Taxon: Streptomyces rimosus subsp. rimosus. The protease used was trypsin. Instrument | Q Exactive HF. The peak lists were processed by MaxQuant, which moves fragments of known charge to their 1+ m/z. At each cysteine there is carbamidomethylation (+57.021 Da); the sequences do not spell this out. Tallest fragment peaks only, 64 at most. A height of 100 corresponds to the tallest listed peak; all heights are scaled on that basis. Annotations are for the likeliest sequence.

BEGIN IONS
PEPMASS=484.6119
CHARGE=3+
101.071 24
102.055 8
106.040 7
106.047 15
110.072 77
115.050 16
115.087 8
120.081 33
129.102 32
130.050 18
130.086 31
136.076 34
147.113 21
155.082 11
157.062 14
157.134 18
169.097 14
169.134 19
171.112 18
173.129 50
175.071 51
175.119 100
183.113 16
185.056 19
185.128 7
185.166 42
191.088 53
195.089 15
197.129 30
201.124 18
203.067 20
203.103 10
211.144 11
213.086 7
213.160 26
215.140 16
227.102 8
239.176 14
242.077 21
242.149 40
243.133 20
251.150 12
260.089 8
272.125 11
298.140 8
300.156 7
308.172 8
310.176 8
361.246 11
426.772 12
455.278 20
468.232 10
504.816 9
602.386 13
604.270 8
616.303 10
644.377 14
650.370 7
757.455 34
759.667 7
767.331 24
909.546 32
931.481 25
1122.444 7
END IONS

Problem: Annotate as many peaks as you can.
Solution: 147.113 y1; 361.246 y3; 602.386 y5; 426.772 y7 2+; 909.546 y8; 455.278 y8 2+; 504.816 y9 2+; 203.067 b2; 260.089 b3; 129.102 y1-H2O; 130.086 y1-NH3; 185.056 b2-H2O; 242.077 b3-H2O; 175.071 a2; 242.149 int GAL; 308.172 int GHI; 101.071 imm(Q); 110.072 imm(H)

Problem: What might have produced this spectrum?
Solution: {"DSGALVGHILQTLK": "99%"}

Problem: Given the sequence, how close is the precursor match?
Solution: That is an error of -0.3 ppm, since the calculated m/z is 484.6121.

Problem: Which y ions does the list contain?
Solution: y1, y3, y5, y7, y8 and y9.

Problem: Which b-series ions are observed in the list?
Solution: b2 and b3.